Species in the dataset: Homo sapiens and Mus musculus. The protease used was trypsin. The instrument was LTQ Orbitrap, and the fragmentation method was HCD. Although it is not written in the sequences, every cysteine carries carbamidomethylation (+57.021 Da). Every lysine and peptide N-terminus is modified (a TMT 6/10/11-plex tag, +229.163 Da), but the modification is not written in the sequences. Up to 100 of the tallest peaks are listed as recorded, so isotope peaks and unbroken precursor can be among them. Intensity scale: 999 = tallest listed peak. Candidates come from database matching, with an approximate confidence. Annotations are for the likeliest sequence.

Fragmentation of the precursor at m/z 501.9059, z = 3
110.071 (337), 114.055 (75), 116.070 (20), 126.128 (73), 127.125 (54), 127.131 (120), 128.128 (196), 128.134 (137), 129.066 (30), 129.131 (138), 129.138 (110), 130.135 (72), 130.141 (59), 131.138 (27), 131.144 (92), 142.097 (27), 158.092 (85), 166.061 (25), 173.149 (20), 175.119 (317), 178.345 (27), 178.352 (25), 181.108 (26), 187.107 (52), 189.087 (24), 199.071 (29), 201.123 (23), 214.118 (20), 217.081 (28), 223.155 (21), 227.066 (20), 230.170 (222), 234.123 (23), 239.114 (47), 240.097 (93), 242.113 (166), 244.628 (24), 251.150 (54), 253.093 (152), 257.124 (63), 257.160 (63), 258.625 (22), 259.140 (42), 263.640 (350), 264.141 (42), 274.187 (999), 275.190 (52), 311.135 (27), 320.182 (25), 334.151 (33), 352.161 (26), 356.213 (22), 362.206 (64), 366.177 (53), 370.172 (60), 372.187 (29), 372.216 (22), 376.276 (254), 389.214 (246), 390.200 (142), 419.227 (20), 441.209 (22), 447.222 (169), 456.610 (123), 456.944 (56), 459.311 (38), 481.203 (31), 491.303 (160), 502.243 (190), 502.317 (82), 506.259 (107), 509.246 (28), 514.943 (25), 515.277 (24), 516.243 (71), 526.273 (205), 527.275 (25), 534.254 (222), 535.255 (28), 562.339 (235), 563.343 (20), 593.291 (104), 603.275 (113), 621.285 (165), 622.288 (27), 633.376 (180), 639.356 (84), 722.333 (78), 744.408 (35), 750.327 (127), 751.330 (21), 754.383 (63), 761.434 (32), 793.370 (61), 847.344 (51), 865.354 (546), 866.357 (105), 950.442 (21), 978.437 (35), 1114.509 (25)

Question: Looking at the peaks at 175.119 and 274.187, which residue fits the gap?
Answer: Taking the difference yields 99.068, in agreement with valine (V), residue mass 99.068.

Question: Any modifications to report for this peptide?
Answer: No, nothing to report.

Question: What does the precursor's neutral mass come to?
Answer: 1502.696 Da; that is (m/z − 1.00728) times 3.

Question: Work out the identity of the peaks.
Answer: y1 = 175.119, y2 = 274.187, y3 = 389.214, y4 = 526.273, y4^2+ = 263.640, y5 = 639.356, y5^2+ = 320.182, y6 = 754.383, y10 = 1114.509, b1 = 390.200, b2 = 447.222, b3 = 534.254, b4 = 621.285, b5 = 750.327, b6 = 865.354, b7 = 978.437, y1-NH3 = 158.092, y2-NH3 = 257.160, y3-NH3 = 372.187, y4-NH3 = 509.246, b3-H2O = 516.243, b4-H2O = 603.275, b6-H2O = 847.344, a1 = 362.206, a2 = 419.227, a3 = 506.259, a4 = 593.291, a5 = 722.333, a7 = 950.442, internal SE-CO = 189.087, internal SE-H2O = 199.071, internal SE = 217.081, internal LH-CO = 223.155, internal LH = 251.150, internal HD = 253.093, internal HDV = 352.161, internal DLH = 366.177, internal DLHD = 481.203, Imm-H = 110.071, cleaved tag = 230.170, reporter = 126.128, reporter = 127.125, reporter = 127.131, reporter = 128.128, reporter = 128.134, reporter = 129.131, reporter = 129.138, reporter = 130.135, reporter = 130.141, reporter = 131.138, reporter = 131.144, y4^2+ 13C = 264.141, y2 13C = 275.190, y4 13C = 527.275, b3 13C = 535.255, b4 13C = 622.288, b5 13C = 751.330, b6 13C = 866.357

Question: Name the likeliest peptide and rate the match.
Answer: {"CGSSEDLHDVR": "almost certain"}

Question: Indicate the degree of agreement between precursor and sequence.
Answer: Error in ppm: -1.8 (calculated m/z 501.9068).